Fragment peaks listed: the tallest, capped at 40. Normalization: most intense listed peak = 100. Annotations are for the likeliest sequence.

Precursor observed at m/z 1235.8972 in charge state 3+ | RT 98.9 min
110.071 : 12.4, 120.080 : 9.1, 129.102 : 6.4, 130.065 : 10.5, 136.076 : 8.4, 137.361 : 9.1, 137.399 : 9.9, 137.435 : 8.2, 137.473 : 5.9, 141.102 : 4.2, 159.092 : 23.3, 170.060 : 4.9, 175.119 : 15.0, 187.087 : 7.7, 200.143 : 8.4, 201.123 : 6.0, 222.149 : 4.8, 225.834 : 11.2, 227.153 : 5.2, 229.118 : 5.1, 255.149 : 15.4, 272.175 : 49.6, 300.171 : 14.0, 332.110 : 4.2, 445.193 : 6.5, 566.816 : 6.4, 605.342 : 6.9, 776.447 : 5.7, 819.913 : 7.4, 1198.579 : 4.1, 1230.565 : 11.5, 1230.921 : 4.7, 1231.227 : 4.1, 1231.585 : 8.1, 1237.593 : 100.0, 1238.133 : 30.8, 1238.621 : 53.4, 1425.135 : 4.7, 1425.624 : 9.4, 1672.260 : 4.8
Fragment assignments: 175.119 y1, 605.342 y5, 566.816 y9++, 819.913 y13++, 1425.135 y22++, 300.171 b2, 1230.565 b10-NH3, 272.175 a2, 332.110 int(DTD), 445.193 int(LDTD), 120.080 imm F, 136.076 imm Y, 159.092 imm W, 1425.624 y22++ iso1
Best hit: WILDTDIFNEWM(+15.99)NEEDYEVDENRKPVSFR
Probability: 0.60
Neutral mass: 3704.670 Da

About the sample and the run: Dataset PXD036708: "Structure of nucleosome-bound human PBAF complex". Organism: Homo sapiens. Recorded for this sample: strain: Expi293F; material: purified recombinant PBAF complex bound to acetylated nucleosome; treatment: DSS cross-linking with ADP-BeF3. The proteins had been digested by trypsin. Spectra from Q Exactive, fragmentation method HCD.